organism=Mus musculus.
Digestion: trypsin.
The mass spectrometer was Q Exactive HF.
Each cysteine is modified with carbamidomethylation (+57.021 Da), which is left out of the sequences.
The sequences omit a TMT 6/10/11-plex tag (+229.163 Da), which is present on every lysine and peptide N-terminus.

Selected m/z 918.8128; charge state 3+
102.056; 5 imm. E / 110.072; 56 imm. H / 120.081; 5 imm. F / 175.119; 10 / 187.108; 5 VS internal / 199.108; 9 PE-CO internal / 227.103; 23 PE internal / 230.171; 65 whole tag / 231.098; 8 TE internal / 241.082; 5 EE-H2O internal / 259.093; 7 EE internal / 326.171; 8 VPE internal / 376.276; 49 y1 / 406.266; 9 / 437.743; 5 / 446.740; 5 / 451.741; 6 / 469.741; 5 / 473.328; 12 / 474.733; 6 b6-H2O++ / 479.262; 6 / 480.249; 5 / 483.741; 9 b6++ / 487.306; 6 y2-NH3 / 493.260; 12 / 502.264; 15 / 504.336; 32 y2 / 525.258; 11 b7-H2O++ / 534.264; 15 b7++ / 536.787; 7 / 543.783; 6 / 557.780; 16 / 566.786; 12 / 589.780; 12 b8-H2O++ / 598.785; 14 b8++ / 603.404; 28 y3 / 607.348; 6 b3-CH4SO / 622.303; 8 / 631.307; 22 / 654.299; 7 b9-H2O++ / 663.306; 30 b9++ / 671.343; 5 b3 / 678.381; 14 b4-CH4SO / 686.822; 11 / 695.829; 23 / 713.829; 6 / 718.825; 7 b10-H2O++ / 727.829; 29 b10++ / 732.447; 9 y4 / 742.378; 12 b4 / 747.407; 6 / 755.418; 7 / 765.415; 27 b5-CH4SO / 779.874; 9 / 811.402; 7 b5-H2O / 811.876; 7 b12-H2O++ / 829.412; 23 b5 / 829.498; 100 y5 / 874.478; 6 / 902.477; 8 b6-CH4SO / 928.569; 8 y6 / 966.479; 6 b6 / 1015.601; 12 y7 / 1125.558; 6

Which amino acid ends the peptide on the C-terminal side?
K = lysine.

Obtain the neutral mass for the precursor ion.
2753.417 Da, i.e. (m/z − 1.00728) × 3.

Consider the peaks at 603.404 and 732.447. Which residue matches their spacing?
The interval measures 129.043 and matches glutamate (E), residue mass 129.043.

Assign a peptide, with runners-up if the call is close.
- M[+15.9949]FFASHTEEEVSVSVPEVQK | 99%

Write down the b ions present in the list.
b3, b4, b5, b6, b7, b8, b9 and b10.